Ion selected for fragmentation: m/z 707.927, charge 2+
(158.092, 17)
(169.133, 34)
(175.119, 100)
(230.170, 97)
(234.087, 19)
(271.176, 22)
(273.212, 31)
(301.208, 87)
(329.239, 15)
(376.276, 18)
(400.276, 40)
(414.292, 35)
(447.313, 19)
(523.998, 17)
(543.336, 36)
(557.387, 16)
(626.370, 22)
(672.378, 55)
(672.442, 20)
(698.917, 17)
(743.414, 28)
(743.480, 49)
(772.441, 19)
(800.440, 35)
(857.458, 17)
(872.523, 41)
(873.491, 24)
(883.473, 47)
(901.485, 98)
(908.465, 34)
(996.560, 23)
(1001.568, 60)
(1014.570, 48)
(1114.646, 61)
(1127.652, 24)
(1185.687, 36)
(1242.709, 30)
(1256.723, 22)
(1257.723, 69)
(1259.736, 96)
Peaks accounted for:
y1 175.12
y6 672.44
y7 743.48
y8 872.52
y9 1001.57
y10 1114.65
b1 301.21
b2 414.29
b3 543.34
b4 672.38
b5 743.41
b6 800.44
b7 901.49
b8 1014.57
b9 1127.65
y1-17 158.09
y2-17 271.18
b7-18 883.47
b8-18 996.56
a1 273.21
a6 772.44
a7 873.49
prec-18^2 698.92
intact tag 230.17
Proposed peptide: (+229.16)-ALEEAGTILLR (0.99)
PTMs: a TMT 6/10/11-plex tag on the N-terminus
Molecular formula: C60[13C]4H112N15[15N]O19
Theoretical neutral mass: 1413.8394 Da
Intensity explained: 68%
Backbone bonds with an ion: 10 of 10
Neutral mass: 1413.839 Da
Stretches of unproven order: none

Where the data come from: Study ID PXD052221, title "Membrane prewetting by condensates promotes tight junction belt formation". The sample was taken from Canis lupus familiaris. Conditions of this sample: strain: MDCK-II. Proteolysis: trypsin. Acquisition instrument: Orbitrap Fusion Lumos.